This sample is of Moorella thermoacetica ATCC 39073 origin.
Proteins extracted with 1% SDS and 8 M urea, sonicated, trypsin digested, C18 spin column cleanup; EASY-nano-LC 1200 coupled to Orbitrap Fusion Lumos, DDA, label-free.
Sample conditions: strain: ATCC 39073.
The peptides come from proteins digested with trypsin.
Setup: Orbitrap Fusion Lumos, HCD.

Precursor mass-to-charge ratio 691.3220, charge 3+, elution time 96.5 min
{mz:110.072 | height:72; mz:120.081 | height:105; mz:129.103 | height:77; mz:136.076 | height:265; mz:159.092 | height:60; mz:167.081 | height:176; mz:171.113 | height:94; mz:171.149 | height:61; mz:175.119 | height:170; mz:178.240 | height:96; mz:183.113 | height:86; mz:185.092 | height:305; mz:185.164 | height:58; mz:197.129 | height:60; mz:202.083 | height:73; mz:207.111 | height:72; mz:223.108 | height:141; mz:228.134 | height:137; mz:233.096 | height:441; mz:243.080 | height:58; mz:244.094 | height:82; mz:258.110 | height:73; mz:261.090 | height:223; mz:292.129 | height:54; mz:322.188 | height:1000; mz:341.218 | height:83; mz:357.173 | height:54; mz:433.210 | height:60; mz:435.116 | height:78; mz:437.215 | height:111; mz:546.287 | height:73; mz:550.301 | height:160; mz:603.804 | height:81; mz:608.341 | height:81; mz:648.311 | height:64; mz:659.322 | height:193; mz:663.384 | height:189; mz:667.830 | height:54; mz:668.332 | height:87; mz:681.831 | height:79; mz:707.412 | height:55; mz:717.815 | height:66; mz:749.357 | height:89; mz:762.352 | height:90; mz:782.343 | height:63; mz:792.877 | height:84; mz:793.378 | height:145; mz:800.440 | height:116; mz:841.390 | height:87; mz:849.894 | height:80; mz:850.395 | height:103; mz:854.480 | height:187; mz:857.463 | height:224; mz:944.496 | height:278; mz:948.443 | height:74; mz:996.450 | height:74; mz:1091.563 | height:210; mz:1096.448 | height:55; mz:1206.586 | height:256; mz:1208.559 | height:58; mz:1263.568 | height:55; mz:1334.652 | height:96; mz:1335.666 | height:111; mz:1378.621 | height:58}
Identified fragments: y2 322.188 | a2 233.096 | y8 944.496 | Y immonium 136.076 | y10 1206.586 | y7 857.463 | b2 261.090 | y9 1091.563 | y11-NH3++ 659.322 | y5 663.384 | y1 175.119 | y4 550.301 | y13++ isotope 793.378 | internal-LN 228.134 | y6 800.440 | y3 437.215 | y11 isotope 1335.666 | F immonium 120.081 | y14++ isotope 850.395 | y11 1334.652 | y12++ 749.357 | y11++ isotope 668.332 | y14-NH3++ 841.390 | y13++ 792.877 | internal-QD 244.094 | y10++ 603.804 | y14++ 849.894 | y9++ 546.287 | internal-NS 202.083 | H immonium 110.072 | y16+++ 648.311 | b2-H2O 243.080 | y11++ 667.830 | internal-YQ 292.129
Peptide: EMLNSYQDFSGHLLDFR
Chance of being right: 0.99
Elemental formula: C92H134N24O29S | Calculated mass: 2070.9469 Da | Mass error: -1.3 ppm | Share of listed intensity explained: 68% | Cleavages seen: 16 of 16 | Precursor neutral mass: 2070.944 Da